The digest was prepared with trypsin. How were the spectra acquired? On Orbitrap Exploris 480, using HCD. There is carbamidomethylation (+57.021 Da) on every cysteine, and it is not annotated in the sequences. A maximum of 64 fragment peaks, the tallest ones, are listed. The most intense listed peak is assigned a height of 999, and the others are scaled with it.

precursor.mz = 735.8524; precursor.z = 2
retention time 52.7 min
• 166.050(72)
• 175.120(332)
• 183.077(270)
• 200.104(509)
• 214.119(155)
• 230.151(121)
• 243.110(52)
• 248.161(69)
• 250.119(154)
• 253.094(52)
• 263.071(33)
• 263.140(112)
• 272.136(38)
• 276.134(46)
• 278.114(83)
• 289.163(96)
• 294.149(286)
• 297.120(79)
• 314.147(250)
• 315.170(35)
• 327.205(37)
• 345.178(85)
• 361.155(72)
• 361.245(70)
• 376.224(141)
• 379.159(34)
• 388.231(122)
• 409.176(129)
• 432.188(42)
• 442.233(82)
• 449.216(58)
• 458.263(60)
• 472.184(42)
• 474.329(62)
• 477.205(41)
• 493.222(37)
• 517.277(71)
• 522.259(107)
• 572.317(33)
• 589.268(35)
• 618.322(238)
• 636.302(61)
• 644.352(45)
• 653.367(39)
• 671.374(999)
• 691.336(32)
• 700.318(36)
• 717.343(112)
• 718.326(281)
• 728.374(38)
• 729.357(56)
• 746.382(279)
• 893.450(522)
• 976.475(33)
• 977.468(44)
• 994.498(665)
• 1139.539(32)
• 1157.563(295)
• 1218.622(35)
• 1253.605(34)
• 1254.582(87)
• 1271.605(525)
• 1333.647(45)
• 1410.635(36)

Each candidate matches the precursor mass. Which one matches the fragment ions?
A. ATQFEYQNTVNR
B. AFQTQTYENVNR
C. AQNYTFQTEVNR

The peptide is AQNYTFQTEVNR (C).

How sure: 0.99
Fragment ions: 175.12 [y1], 183.08 [b2-NH3], 200.10 [b2], 214.12 [int(VN)], 243.11 [int(QN)], 250.12 [int(NY-CO)], 272.14 [y2-NH3], 276.13 [int(FQ)], 278.11 [int(NY)], 289.16 [y2], 297.12 [b3-NH3], 314.15 [b3], 388.23 [y3], 517.28 [y4], 618.32 [y5], 636.30 [y10^2+], 691.34 [y11-H2O^2+], 728.37 [y6-H2O], 729.36 [y6-NH3], 746.38 [y6], 893.45 [y7], 977.47 [y8-NH3], 994.50 [y8], 1157.56 [y9], 1253.61 [y10-H2O], 1254.58 [y10-NH3], 1271.61 [y10]